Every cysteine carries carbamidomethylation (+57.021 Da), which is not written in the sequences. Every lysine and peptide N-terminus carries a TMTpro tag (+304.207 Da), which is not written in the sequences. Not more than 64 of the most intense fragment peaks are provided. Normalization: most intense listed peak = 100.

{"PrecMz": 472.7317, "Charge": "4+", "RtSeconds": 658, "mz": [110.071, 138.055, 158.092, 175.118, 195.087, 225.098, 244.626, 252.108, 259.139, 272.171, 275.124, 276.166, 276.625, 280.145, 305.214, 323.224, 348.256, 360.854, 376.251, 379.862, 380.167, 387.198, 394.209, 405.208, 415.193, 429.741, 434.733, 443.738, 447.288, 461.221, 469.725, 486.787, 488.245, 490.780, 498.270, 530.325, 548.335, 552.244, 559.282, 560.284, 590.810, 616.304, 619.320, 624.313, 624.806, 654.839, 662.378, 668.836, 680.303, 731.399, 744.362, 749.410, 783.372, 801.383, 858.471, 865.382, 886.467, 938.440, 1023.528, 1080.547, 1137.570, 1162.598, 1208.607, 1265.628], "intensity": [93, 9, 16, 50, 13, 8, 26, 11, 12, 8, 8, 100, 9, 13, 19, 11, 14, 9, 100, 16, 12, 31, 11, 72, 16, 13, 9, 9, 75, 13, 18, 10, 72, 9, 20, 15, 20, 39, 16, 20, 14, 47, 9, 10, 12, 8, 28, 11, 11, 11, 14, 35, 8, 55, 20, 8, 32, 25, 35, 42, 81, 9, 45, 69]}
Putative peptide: AATNSHHGGAGAM[Oxidation]ETR
Probability correct: 99%
Alternatives: -
Modified residues: oxidation on M13
Bond coverage: 15 of 15
Order not shown by the fragments: none
Peak assignments:
| m/z | ion |
|---|---|
| 175.12 | y1 |
| 276.17 | y2 |
| 405.21 | y3 |
| 552.24 | y4 |
| 276.63 | y4^2+ |
| 680.30 | y6 |
| 865.38 | y9 |
| 376.25 | b1 |
| 447.29 | b2 |
| 548.34 | b3 |
| 662.38 | b4 |
| 749.41 | b5 |
| 886.47 | b6 |
| 443.74 | b6^2+ |
| 1023.53 | b7 |
| 1080.55 | b8 |
| 360.85 | b8^3+ |
| 1137.57 | b9 |
| 379.86 | b9^3+ |
| 1208.61 | b10 |
| 1265.63 | b11 |
| 668.84 | b12^2+ |
| 158.09 | y1-NH3 |
| 259.14 | y2-NH3 |
| 387.20 | y3-H2O |
| 488.25 | y4-CH4SO |
| 244.63 | y4-CH4SO^2+ |
| 559.28 | y5-CH4SO |
| 616.30 | y6-CH4SO |
| 744.36 | y8-CH4SO |
| 801.38 | y9-CH4SO |
| 938.44 | y10-CH4SO |
| 530.33 | b3-H2O |
| 731.40 | b5-H2O |
| 434.73 | b6-H2O^2+ |
| 560.28 | b9-H2O^2+ |
| 624.31 | b11-H2O^2+ |
| 624.81 | b11-NH3^2+ |
| 348.26 | a1 |
| 858.47 | a6 |
| 195.09 | int HG |
| 225.10 | int SH |
| 252.11 | int HGG |
| 275.12 | int HH |
| 110.07 | immonium H |
| 305.21 | tag ion |

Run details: The sample material stems from Mus musculus. Recorded for this sample: material: chondrocytes; extract: total protein (unenriched); fraction: 03. The proteins were cleaved with trypsin. MS instrument: Orbitrap Fusion Lumos.